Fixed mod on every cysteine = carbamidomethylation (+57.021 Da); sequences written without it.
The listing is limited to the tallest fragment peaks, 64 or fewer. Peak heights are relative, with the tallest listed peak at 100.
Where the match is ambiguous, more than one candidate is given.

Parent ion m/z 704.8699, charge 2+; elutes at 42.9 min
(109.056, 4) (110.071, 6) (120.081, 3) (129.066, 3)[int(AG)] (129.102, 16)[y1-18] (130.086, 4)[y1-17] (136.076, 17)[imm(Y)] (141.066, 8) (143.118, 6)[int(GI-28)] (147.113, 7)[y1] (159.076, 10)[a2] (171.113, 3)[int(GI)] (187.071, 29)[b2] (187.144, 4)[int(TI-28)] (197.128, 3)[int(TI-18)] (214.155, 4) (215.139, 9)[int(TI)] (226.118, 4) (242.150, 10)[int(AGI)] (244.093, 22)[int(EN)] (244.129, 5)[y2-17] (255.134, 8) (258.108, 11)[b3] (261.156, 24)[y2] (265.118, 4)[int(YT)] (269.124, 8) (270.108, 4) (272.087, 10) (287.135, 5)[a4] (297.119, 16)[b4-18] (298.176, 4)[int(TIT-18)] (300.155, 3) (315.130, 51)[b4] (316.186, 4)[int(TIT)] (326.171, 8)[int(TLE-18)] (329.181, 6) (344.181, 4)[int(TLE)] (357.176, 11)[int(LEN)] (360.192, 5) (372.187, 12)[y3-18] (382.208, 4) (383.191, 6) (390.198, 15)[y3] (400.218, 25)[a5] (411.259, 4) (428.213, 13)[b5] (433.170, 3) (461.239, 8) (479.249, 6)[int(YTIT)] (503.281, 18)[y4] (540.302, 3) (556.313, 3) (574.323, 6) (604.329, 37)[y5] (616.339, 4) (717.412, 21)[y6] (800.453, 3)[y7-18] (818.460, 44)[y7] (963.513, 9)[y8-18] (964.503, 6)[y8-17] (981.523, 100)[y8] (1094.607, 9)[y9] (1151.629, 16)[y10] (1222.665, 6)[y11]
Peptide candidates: {"ADAGIYTITLENK": 0.99}
Elemental formula: C62H101N15O22 | Monoisotopic mass: 1407.7246 Da | Precursor mass error: +0.5 ppm | Share of listed intensity explained: 85% | From protein: Titin (TTN, Q8WZ42) | Location: 15379-15391 | Order taken from the database: A1-D2

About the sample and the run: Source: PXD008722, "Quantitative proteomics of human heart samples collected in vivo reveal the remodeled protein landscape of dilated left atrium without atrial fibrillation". Taxon: Homo sapiens. Sample details: material: right atrium biopsy; clinical group: mitral valve regurgitation; fraction: 11. Proteolysis was carried out with trypsin. Data were collected with HCD fragmentation on Q Exactive.